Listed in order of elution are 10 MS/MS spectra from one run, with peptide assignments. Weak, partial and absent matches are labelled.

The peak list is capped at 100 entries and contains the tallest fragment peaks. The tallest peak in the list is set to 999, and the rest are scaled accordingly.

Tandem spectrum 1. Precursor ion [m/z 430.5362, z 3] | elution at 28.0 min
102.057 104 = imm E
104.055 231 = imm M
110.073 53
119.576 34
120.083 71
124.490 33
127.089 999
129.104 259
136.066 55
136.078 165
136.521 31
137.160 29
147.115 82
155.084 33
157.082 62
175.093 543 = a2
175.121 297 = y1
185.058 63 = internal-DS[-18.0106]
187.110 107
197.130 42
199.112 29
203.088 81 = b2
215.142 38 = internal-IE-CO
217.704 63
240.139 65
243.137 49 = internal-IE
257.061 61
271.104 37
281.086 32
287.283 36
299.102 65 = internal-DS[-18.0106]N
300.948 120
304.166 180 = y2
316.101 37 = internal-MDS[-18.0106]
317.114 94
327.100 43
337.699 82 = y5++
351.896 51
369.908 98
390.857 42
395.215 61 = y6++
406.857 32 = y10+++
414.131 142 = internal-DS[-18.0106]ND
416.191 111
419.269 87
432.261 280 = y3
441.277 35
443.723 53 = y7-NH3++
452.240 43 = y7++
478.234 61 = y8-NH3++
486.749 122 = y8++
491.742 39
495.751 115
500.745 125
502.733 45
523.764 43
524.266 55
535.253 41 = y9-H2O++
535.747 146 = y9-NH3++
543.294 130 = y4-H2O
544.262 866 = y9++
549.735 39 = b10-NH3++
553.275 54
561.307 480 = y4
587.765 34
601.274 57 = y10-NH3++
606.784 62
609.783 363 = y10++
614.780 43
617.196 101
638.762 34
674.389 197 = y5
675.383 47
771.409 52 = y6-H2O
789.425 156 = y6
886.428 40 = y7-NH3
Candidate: AMDS[-18.0106]NDIEKER
Confidence: 0.55
Also possible: AMD[-18.0106]SNDIEKER (0.35)
Too few site-determining ions to place the modification firmly.
Organism: Carnobacterium divergens

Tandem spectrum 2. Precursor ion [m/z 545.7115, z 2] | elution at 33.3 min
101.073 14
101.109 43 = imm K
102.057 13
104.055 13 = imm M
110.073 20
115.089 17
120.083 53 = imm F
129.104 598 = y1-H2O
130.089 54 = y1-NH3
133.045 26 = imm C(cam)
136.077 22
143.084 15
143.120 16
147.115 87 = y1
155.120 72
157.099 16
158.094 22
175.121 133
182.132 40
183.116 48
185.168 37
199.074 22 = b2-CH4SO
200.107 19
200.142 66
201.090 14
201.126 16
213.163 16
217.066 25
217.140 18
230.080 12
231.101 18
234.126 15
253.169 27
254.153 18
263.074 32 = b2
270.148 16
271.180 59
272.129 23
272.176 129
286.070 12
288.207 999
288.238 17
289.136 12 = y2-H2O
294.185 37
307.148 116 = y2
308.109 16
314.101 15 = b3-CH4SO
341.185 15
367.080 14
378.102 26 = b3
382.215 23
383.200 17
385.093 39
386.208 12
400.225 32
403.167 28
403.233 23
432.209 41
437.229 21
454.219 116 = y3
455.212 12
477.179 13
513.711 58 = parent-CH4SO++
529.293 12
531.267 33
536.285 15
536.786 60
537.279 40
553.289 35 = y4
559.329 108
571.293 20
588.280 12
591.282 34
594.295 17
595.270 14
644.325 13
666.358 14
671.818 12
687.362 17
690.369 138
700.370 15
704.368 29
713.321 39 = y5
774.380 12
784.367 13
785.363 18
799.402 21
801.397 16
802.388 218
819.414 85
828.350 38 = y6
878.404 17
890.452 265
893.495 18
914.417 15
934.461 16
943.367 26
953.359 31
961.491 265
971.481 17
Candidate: M[+15.9949]N[+0.9840]DC[+57.0215]VFC[+57.0215]K
Confidence: 0.90
Also possible: none
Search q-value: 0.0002; Order not fixed by the main ion series: M1-N2

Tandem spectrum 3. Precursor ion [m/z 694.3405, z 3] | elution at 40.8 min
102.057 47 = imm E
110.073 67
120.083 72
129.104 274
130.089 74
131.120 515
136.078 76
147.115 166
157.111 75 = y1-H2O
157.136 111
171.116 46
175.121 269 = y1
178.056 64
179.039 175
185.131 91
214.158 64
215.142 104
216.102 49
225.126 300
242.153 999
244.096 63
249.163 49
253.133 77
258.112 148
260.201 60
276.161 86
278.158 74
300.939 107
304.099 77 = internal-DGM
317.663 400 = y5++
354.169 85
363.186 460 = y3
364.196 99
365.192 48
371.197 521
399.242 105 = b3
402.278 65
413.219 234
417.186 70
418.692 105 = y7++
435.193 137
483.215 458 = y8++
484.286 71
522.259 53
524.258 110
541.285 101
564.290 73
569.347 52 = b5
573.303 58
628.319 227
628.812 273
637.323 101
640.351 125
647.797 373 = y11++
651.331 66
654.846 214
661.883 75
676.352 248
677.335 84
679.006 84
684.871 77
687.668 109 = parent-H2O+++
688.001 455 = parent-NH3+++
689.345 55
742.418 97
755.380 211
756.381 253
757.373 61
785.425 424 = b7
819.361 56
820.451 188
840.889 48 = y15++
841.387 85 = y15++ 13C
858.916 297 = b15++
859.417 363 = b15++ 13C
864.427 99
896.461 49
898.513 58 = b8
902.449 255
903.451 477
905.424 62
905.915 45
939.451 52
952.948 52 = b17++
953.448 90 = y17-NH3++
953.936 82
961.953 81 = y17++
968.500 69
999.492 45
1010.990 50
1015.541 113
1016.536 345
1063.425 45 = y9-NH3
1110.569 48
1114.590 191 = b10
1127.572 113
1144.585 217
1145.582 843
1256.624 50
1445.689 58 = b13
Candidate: RIEGITDLTDESDRDGMR via the M+2 peak
Confidence: 0.99
Also possible: none
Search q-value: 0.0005; Organism: Carnobacterium divergens; Order not fixed by the main ion series: I2-E3, G4-I5, T6-D7, T9-D10, S12-D13, R14-D15, G16-M17

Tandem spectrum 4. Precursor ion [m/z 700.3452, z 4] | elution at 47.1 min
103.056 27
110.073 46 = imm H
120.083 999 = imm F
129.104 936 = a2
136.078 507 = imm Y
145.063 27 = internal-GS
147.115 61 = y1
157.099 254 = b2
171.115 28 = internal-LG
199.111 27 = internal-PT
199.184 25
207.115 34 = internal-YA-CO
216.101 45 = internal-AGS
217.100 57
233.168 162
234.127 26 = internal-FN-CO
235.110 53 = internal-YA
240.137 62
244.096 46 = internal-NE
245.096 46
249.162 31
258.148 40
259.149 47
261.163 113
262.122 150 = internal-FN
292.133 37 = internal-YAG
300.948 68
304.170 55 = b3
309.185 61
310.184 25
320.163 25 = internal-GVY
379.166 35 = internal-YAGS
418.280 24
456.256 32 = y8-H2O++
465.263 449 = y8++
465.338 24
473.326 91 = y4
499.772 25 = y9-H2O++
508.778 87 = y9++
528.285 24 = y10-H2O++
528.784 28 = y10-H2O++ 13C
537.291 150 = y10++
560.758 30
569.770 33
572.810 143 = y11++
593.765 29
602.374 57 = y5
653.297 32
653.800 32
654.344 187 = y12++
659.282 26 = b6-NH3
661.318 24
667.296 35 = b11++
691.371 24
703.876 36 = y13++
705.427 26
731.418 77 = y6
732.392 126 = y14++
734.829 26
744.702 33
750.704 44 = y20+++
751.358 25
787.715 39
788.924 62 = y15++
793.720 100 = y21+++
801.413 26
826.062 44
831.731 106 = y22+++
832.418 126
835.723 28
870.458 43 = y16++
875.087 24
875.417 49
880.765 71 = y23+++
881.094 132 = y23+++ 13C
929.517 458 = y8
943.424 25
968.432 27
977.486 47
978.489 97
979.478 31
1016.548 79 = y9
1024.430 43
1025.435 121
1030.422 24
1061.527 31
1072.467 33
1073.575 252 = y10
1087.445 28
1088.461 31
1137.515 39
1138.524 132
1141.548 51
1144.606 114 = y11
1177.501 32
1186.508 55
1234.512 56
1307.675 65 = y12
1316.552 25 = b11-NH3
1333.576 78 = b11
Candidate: GVFNEEDEHYLGVYAGSPTEEGLRK via the M+2 peak
Confidence: 0.99
Also possible: none
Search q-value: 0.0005; Order not fixed by the main ion series: G1-V2, E6-H9, P18-T19, G22-R24

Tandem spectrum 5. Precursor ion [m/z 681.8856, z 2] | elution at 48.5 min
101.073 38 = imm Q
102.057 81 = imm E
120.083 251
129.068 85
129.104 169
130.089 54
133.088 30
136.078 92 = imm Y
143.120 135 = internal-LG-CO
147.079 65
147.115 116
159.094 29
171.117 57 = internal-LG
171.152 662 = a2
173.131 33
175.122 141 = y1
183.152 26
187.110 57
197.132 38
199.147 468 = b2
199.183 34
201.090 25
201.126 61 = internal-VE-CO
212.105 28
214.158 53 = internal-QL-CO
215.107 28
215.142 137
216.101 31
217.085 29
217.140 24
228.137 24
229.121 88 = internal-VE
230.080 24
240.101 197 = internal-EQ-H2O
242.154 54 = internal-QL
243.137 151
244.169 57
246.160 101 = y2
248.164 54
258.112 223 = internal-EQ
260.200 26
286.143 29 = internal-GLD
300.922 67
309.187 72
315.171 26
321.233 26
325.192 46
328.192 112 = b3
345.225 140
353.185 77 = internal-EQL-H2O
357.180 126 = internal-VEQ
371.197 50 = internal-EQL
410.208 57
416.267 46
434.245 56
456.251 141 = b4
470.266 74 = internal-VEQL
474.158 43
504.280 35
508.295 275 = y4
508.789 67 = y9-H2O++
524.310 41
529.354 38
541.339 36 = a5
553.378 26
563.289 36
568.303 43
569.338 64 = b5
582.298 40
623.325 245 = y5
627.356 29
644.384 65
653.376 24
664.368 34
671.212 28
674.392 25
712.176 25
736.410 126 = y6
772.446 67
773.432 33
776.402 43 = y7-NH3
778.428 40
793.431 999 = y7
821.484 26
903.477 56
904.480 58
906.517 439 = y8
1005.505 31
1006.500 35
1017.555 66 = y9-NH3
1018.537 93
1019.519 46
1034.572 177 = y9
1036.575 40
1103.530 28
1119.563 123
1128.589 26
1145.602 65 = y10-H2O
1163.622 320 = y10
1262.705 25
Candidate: VVEQLGLDYVAR via the M+1 peak
Confidence: 0.99
Also possible: none
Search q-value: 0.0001; Order not fixed by the main ion series: Y9-V10

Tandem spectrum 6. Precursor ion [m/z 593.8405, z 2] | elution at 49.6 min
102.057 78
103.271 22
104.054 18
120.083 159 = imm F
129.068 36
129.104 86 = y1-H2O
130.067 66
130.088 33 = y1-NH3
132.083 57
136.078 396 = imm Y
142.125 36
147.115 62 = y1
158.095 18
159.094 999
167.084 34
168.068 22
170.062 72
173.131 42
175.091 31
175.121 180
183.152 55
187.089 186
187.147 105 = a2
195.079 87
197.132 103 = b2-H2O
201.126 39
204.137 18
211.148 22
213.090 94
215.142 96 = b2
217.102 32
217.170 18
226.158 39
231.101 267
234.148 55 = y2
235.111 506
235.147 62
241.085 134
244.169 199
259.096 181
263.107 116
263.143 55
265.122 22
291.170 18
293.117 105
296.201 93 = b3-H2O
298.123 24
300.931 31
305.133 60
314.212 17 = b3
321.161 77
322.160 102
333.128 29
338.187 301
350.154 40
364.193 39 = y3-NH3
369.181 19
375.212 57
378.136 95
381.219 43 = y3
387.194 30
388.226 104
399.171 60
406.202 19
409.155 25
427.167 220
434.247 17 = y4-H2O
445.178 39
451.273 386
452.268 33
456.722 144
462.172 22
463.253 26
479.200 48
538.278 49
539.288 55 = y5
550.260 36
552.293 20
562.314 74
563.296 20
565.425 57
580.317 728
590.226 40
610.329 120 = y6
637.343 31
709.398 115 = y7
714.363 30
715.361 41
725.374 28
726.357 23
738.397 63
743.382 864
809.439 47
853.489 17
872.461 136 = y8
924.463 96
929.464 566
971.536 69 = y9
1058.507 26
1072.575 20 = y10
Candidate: LTVYVASAFSK via the M+1 peak
Confidence: 0.99
Also possible: none
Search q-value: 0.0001; Organism: Carnobacterium divergens; Order not fixed by the main ion series: S7-A8

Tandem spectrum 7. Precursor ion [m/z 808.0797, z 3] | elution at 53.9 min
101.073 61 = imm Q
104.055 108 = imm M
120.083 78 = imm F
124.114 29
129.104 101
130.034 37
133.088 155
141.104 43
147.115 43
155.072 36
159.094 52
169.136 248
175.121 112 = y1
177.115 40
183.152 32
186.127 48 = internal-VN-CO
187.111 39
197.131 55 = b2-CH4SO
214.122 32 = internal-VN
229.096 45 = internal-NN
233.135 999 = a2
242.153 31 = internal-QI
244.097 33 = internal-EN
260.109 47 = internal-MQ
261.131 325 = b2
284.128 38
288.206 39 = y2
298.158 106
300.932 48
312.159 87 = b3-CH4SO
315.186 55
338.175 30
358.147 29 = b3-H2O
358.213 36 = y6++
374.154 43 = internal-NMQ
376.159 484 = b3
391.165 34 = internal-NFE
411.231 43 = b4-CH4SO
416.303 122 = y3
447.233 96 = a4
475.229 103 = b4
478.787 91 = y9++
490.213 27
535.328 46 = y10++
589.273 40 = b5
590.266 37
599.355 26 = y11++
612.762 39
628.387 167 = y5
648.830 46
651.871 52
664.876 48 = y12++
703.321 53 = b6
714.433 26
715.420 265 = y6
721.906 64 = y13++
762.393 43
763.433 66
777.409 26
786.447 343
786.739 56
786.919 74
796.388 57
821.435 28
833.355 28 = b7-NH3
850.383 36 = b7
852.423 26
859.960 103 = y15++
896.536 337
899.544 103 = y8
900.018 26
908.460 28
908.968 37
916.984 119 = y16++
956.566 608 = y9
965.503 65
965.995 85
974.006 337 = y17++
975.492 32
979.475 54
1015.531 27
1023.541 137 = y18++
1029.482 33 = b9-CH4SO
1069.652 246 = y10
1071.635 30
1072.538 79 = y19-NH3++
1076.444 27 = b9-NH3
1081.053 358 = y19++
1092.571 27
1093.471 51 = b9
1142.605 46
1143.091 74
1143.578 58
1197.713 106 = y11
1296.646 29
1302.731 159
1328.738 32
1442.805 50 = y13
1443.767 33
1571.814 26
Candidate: M[+15.9949]IDVNNFENMQIGLASPDKIR via the M+1 peak
Confidence: 0.99
Also possible: none
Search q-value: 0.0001; Order not fixed by the main ion series: M1-I2, L14-A15, P17-D18

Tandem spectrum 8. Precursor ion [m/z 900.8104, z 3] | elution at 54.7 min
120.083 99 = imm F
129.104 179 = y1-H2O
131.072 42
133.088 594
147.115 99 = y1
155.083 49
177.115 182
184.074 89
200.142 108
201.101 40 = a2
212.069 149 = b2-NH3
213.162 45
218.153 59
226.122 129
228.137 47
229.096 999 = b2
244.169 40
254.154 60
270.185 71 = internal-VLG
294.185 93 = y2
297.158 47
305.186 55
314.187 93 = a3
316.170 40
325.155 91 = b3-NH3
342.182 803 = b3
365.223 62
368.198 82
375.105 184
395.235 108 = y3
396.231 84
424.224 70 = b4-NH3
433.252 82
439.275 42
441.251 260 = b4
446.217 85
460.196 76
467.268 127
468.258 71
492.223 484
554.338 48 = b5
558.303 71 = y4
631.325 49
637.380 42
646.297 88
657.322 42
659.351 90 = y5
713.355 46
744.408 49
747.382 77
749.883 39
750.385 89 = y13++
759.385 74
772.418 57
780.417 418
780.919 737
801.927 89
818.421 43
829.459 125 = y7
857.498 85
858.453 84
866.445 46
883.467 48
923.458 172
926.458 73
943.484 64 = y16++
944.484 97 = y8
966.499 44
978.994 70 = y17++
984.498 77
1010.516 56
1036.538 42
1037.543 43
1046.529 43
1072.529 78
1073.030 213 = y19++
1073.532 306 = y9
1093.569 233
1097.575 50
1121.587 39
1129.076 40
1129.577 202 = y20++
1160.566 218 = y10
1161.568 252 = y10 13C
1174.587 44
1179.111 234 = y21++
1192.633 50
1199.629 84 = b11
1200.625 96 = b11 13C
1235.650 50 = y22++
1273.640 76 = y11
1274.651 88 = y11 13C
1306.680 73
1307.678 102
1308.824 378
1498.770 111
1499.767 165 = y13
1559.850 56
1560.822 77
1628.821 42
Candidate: NNIVLGMAKEEPQ[+0.9840]ISEDGLTYTFK via the M+2 peak
Confidence: 0.85
Also possible: none
Order not fixed by the main ion series: G6-M7, K9-E11, P12-Q13, G18-L19

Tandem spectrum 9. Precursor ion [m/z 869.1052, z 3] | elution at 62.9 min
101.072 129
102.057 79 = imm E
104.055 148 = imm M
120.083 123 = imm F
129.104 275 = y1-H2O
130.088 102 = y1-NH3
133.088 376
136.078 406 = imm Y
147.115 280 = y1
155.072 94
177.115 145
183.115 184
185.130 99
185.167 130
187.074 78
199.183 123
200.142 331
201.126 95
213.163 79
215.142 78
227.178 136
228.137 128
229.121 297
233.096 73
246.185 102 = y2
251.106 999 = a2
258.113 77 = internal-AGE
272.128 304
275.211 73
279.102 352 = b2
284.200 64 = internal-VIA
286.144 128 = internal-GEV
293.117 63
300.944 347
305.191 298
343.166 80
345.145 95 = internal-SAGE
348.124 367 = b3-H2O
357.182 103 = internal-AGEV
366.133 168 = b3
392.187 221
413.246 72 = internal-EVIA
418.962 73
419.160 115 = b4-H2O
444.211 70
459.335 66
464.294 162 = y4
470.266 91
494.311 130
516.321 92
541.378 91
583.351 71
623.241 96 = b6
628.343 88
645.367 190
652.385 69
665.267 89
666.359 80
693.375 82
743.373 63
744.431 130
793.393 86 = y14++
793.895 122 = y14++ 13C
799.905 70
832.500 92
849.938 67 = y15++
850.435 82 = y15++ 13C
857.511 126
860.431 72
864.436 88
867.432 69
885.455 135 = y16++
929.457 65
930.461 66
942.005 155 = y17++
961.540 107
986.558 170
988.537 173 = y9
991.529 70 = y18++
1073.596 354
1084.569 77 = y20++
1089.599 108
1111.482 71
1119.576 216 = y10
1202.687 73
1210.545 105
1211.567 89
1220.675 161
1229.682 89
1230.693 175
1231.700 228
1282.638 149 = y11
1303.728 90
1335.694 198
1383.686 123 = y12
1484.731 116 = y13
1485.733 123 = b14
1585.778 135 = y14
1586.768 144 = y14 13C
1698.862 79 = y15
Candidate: DYSAGEVIALTTTYMNSSHVAFVK via the M+1 peak
Confidence: 0.99
Also possible: none
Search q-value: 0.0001; Organism: Carnobacterium divergens; Order not fixed by the main ion series: D1-Y2, G5-E6, N16-V20, A21-F22

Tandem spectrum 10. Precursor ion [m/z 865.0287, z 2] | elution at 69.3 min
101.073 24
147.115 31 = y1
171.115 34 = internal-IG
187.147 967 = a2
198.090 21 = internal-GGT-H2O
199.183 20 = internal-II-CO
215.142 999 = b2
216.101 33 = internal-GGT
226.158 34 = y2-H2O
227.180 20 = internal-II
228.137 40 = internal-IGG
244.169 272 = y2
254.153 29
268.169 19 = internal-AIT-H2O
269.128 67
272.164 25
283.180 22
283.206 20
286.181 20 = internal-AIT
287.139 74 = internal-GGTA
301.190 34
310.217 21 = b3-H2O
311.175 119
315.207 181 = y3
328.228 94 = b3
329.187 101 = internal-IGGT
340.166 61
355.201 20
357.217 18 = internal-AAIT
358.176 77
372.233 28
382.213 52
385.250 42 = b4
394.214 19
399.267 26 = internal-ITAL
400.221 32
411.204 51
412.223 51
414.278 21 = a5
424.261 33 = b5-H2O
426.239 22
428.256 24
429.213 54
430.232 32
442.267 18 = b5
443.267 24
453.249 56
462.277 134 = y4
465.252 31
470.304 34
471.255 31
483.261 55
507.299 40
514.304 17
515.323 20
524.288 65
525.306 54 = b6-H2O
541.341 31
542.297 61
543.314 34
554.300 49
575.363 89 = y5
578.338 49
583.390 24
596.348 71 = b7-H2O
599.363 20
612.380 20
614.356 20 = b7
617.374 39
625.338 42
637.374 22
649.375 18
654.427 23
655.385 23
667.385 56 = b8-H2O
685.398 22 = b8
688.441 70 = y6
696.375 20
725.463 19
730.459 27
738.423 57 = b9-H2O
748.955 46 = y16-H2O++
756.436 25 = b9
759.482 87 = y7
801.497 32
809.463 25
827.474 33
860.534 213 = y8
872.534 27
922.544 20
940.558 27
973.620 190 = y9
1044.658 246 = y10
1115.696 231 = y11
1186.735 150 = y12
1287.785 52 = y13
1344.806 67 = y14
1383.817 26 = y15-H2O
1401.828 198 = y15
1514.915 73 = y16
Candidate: TIIGGTAAAITALLFAPK
Confidence: 0.99
Also possible: none
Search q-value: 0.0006; Order not fixed by the main ion series: T1-I2

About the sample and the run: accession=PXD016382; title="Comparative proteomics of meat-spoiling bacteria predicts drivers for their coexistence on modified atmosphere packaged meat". Recorded for this sample: material: bacterial cells; medium: meat simulation medium; time: exponential growth phase. Enzymatic digestion was performed using trypsin. MS2 spectra: HCD, acquired on Q Exactive HF-X.